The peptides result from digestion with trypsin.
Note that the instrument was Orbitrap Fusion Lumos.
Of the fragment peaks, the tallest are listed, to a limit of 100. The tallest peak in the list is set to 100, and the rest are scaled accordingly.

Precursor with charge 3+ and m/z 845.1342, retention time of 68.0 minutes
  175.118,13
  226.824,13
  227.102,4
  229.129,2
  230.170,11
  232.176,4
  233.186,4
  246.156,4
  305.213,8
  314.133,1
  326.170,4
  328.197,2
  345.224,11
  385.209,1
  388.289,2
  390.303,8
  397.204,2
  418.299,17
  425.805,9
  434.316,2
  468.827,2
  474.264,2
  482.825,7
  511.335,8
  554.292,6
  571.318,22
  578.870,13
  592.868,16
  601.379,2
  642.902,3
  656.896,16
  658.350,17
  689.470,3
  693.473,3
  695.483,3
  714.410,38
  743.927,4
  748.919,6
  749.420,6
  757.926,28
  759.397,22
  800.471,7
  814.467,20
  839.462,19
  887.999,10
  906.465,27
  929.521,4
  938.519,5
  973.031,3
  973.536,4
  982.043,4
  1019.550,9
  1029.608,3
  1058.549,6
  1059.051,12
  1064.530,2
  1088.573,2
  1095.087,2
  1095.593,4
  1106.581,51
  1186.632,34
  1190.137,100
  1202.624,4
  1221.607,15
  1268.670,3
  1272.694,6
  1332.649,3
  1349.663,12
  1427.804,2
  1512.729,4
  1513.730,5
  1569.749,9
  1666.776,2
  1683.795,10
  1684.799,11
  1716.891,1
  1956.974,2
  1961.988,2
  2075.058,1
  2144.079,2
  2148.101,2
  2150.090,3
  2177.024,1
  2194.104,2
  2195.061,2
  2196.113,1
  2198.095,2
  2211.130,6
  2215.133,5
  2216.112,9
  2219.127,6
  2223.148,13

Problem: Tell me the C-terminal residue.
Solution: It is arginine (R).

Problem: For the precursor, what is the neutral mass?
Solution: 2532.381 Da, found by subtracting 1.00728 from the m/z and multiplying the difference by 3.

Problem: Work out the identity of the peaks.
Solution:
* 175.118 = y1+
* 246.156 = y2+
* 345.224 = y3+
* 474.264 = y4+
* 571.318 = y5+
* 658.350 = y6+
* 759.397 = y7+
* 906.465 = y8+
* 1019.550 = y9+
* 1106.581 = y10+
* 1221.607 = y11+
* 1349.663 = y12+
* 1512.729 = y13+
* 1569.749 = y14+
* 1683.795 = y15+
* 1058.549 = y16++
* 418.299 = b1+
* 425.805 = b2++
* 482.825 = b3++
* 511.335 = b4++
* 592.868 = b5++
* 656.896 = b6++
* 1427.804 = b7+
* 714.410 = b7++
* 757.926 = b8++
* 814.467 = b9++
* 887.999 = b10++
* 938.519 = b11++
* 982.043 = b12++
* 1095.087 = b14++
* 229.129 = y2-NH3+
* 328.197 = y3-NH3+
* 554.292 = y5-NH3+
* 1088.573 = y10-H2O+
* 1332.649 = y12-NH3+
* 1666.776 = y15-NH3+
* 748.919 = b8-H2O++
* 929.521 = b11-H2O++
* 973.031 = b12-H2O++
* 390.303 = a1+
* 839.462 = parent-NH3+++
* 227.102 = int. PE
* 314.133 = int. SPE
* 326.170 = int. PEV
* 397.204 = int. PEVA
* 305.213 = cleaved tag
* 749.420 = b8-H2O++ isotope
* 973.536 = b12-H2O++ isotope
* 1059.051 = y16++ isotope
* 1095.593 = b14++ isotope
* 1513.730 = y13+ isotope
* 1684.799 = y15+ isotope

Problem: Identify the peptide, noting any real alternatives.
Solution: [TMTpro]-LK[TMTpro]NGYQDSLFTSPEVAR [high]

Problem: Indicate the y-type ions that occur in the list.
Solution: y1, y2, y3, y4, y5, y6, y7, y8, y9, y10, y11, y12, y13, y14, y15 and y16.

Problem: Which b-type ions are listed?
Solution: b1, b2, b3, b4, b5, b6, b7, b8, b9, b10, b11, b12 and b14.